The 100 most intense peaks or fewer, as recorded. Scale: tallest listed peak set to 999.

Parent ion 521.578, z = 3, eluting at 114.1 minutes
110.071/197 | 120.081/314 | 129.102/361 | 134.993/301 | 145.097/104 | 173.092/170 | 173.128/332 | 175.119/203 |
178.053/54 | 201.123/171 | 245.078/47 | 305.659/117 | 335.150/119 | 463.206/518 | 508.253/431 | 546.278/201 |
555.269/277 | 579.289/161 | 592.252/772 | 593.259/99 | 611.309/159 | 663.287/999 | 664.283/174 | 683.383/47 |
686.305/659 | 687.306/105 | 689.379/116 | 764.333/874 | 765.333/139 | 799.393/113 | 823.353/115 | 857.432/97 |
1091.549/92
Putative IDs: {"GGHGVFMLTAEQC(cam)R": "99%"}
PTMs: carbamidomethylation on C13
Backbone bonds with an ion: 8 of 13
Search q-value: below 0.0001
Source protein: Ribosomal protein uL3 glutamine methyltransferase (prmB, Q88LV0)
Species: Pseudomonas putida
Measured neutral mass: 1561.712 Da
Order not fixed by the main ion series: G1-F6
Annotation: y1 (175.119) | y2 (335.150) | y3 (463.206) | y4 (592.252) | y5 (663.287) | y6 (764.333) | b6 (555.269) | b7 (686.305) | b8 (799.393) | int. TA-CO (145.097) | int. TA (173.092) | imm H (110.071) | imm F (120.081) | y4+i (593.259) | b7+i (687.306) | y6+i (765.333)

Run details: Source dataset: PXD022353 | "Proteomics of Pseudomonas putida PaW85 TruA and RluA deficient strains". The sample was prepared from Pseudomonas putida KT2440. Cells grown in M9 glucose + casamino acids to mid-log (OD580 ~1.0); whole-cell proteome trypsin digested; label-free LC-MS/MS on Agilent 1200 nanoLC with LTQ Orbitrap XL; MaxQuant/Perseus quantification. Sample conditions: strain: PaW85 (KT2440 isogenic); material: whole cells; genotype: truA deletion; medium: M9 glucose + casamino acids; time: mid-log phase. The digesting enzyme was trypsin. Mass spectrometer used: LTQ Orbitrap XL.